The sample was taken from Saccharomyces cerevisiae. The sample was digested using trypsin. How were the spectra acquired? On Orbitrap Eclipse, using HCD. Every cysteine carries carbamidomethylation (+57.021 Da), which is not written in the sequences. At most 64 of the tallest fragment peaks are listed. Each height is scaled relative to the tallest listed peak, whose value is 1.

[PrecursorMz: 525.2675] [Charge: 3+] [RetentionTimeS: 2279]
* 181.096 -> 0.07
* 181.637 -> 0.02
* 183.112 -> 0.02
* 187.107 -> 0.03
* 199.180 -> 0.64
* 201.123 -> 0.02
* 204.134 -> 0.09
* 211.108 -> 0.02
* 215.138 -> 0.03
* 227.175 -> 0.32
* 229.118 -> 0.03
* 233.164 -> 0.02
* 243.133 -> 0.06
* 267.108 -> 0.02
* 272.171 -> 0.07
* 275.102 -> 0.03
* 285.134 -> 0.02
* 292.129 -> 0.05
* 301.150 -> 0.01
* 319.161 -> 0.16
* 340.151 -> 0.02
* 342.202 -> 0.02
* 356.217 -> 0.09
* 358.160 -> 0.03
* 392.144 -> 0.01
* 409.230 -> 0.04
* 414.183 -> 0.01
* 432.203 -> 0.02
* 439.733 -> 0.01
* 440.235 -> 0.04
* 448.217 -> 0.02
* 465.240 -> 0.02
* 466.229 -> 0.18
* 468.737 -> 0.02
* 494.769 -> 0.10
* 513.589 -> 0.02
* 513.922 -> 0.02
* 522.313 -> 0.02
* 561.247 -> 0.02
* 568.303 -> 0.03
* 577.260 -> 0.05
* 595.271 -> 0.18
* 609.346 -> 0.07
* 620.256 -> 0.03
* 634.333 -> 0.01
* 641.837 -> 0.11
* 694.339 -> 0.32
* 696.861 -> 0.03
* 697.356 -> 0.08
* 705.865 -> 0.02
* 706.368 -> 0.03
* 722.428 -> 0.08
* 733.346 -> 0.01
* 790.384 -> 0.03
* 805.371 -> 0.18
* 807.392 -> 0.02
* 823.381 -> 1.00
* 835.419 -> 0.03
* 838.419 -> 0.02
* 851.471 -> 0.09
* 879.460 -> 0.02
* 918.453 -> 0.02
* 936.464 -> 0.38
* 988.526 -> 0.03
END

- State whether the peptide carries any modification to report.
  No modifications to list.

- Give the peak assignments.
  272.171 -> y2+; 409.230 -> y3+; 522.313 -> y4+; 609.346 -> y5+; 722.428 -> y6+; 851.471 -> y7+; 988.526 -> y8+; 494.769 -> y8++; 568.303 -> y9++; 641.837 -> y10++; 705.865 -> y11++; 292.129 -> b2+; 696.861 -> y11-H2O++; 697.356 -> y11-NH3++; 275.102 -> b2-NH3+; 706.368 -> y11++ isotope

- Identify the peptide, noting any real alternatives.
  YQFFHELSLHPR
Estimated confidence: high

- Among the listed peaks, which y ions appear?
  y2, y3, y4, y5, y6, y7, y8, y9, y10 and y11.

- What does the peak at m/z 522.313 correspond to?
  Peak m/z 522.313 -> y4+: the last 4 residues (LHPR), charge 1+.